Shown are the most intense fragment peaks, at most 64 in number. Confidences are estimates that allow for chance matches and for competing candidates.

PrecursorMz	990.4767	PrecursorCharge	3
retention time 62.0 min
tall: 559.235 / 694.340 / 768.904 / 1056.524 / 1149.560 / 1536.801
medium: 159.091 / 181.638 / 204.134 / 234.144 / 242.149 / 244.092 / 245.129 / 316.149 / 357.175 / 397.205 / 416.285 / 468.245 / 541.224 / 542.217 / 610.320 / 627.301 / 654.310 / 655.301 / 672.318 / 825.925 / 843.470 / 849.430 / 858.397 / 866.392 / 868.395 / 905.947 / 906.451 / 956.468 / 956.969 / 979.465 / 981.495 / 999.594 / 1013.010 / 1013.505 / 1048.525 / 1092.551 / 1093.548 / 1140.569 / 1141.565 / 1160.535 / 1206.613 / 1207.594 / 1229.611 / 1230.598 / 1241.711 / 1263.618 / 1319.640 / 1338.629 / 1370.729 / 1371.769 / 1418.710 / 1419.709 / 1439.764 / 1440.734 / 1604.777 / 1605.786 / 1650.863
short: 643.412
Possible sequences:
1) SDIQDLWSITC[+57.0215]NPPLHLLGDPEAYSK - 99%
Mods: carbamidomethylation on C11 | Calculated monoisotopic mass: 2968.4277 Da | Explained intensity: 65% | Bond coverage: 19 of 25 | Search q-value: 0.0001 | Protein: GPI mannosyltransferase 3 (GPI10, P30777) | Observed mass: 2968.408 Da | Order taken from the database: S1-I3, P14-L15, G19-D20, P21-E22, S25-K26
Fragment annotation:
159.09,Imm-W
234.14,y2
242.15,int IQ
244.09,int QD
316.15,b3
357.18,int DIQ
397.21,y3
468.25,y4
541.22,b5-H2O
559.24,b5
654.31,b6-H2O
672.32,b6
694.34,y6
768.90,y14++
825.93,y15++
858.40,b7
866.39,y8
905.95,y16++
906.45,y16++ iso1
956.47,y17++
956.97,y17++ iso1
979.47,y9
1013.01,y18++
1013.51,y18++ iso1
1056.52,y19++
1092.55,y10
1093.55,y10 iso1
1140.57,y20-H2O++
1149.56,y20++
1229.61,y11
1263.62,y22++
1439.76,y13
1536.80,y14
1650.86,y15

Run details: Derived from Saccharomyces cerevisiae. Conditions of this sample: strain: BY4741; material: isolated vacuoles; genotype: vps35 deletion; time: stationary phase. Digestion enzyme: trypsin. Peptides were fragmented with HCD and the spectra were recorded on Orbitrap Eclipse.